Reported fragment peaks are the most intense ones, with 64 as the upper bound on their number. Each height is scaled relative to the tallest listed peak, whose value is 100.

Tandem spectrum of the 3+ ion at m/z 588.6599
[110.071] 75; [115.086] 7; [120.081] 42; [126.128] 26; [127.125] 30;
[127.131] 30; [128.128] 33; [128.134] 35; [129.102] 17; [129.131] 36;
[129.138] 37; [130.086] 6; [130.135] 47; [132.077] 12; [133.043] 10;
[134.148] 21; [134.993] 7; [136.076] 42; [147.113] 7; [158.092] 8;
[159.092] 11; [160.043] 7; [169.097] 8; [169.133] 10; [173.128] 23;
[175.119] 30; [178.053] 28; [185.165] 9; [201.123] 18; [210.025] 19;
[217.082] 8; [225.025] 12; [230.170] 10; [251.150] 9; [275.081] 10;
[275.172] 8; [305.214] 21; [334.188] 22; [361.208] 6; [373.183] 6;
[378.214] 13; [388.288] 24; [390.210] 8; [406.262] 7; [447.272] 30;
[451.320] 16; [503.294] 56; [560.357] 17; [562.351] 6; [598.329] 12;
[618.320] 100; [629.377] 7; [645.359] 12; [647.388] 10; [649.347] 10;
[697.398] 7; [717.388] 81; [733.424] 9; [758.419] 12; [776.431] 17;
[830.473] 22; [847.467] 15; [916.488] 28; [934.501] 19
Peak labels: 175.119 is y1 +R, 390.210 is y3 +NT, 503.294 is y4 +L, 618.320 is y5 +D, 717.388 is y6 +V, 830.473 is y7 +L, 334.188 is b3 +PVH, 447.272 is b4 +L, 560.357 is b5 +I, 647.388 is b6 +S, 776.431 is b7 +E, 847.467 is b8 +A, 934.501 is b9 +S, 158.092 is y1-NH3, 373.183 is y3-NH3, 629.377 is b6-H2O, 758.419 is b7-H2O, 916.488 is b9-H2O, 169.133 is a2, 173.128 is internal IS-CO, 201.123 is internal IS, 217.082 is internal SE, 251.150 is internal HL, 110.071 is H immonium
Possible identities:
- PVHLISEASLVDLNTR (0.99)
Modified residues: none
Precursor mass error: +0.1 ppm
Share of listed intensity explained: 47%
Organism: Mus musculus
Specificity: one end was not made by the enzyme

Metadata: Species listed for the study: Acyrthosiphon pisum and Mus musculus. Sample conditions: material: tissue membrane protein fraction (pooled TMT mix of six tissues); tmt channels: kidney, heart, brain, liver, brown adipose tissue, white adipose tissue (2 replicates each), tissue mixture; extract: SDC-ACE enriched de-palmitoylated peptides; method: TMTpro labelling, high pH RP fractionation, Orbitrap Exploris 480, HCD; fraction: high pH fraction 02. Proteins were subjected to digestion with trypsin. Fragment ions were generated by HCD.